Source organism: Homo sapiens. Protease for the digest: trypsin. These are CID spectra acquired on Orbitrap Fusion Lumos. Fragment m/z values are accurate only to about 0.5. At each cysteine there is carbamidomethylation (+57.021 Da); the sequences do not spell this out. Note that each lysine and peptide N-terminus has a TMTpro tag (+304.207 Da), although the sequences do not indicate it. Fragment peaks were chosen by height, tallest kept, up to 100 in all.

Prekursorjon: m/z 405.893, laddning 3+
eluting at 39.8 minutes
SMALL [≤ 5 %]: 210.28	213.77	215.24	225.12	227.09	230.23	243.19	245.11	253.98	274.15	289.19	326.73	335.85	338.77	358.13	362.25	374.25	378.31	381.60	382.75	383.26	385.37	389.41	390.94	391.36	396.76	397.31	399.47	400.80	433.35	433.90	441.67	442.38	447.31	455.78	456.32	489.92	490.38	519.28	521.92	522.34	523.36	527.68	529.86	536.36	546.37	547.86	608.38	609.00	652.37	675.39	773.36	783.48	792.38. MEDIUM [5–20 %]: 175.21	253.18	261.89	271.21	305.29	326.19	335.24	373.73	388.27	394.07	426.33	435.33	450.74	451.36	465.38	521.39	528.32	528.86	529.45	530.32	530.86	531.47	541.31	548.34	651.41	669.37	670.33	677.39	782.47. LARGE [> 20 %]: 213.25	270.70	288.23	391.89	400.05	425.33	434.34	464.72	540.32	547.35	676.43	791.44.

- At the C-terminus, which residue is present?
  Residue: arginine (R).

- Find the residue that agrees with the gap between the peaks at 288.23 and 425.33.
  The difference is 137.10, which corresponds to histidine (H), residue mass 137.06.

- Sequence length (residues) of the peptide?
  It has 7 residues.

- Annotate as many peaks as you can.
  m/z 175.21: y1 +R
m/z 288.23: y2 +I
m/z 425.33: y3 +H
m/z 213.25: y3(2+)
m/z 540.32: y4 +D
m/z 270.70: y4(2+)
m/z 669.37: y5 +E
m/z 335.24: y5(2+)
m/z 782.47: y6 +L
m/z 391.89: y6(2+)
m/z 434.34: b1 +E
m/z 547.35: b2 +L
m/z 676.43: b3 +E
m/z 791.44: b4 +D
m/z 464.72: b5(2+) +H
m/z 521.39: b6(2+) +I
m/z 326.19: y5-H2O(2+)
m/z 261.89: y4-H2O(2+) or y6(3+)
m/z 400.05: prec-H2O(3+)
m/z 426.33: y3 isotope
m/z 435.33: b1 isotope
m/z 541.31: y4 isotope
m/z 670.33: y5 isotope
m/z 677.39: b3 isotope
m/z 783.48: y6 isotope
m/z 792.38: b4 isotope

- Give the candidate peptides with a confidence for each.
  ELEDHIR
Confidence: 99%
Alternative assignments: none close

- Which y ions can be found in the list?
  y1, y2, y3, y4, y5 and y6.

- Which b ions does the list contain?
  b1, b2, b3, b4, b5 and b6.

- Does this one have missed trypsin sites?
  No missed cleavages.

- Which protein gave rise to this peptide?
  Apolipoprotein L2 (APOL2, Q9BQE5), residues 91 to 97.